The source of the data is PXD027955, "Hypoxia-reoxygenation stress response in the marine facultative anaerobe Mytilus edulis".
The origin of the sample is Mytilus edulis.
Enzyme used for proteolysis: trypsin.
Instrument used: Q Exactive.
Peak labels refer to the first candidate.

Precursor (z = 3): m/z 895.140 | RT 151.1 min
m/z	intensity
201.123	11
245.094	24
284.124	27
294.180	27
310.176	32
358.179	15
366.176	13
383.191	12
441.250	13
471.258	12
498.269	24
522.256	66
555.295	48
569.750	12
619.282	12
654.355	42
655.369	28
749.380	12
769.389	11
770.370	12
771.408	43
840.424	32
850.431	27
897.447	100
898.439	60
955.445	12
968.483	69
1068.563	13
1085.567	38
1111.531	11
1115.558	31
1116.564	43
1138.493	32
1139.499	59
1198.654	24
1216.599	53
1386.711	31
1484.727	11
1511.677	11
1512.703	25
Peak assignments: 294.180 (y2), 441.250 (y3), 498.269 (y4), 555.295 (y5), 654.355 (y6), 769.389 (y7), 840.424 (y8), 897.447 (y9), 968.483 (y10), 1115.558 (y11), 1216.599 (y12), 1386.711 (y14), 771.408 (b7), 1085.567 (b10), 1198.654 (b11), 284.124 (b3-17), 201.123 (int LS), 245.094 (int PM[Oxidation]), 358.179 (int PM[Oxidation]L)
Match: VSNPM[Oxidation]LLSLNLVGITFAGADVGGFFK (0.99)
PTMs: oxidation on M5; Monoisotopic mass: 2682.4091 Da; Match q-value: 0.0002; Source protein: Glucosidase II subunit alpha (MEDL_10364, A0A8S3QER1); Position in protein: 599-624; Protein's organism: Mytilus edulis; Neutral mass: 2682.398 Da; Order not fixed by the main ion series: V1-L7, S8-N10, G13-I14, F25-K26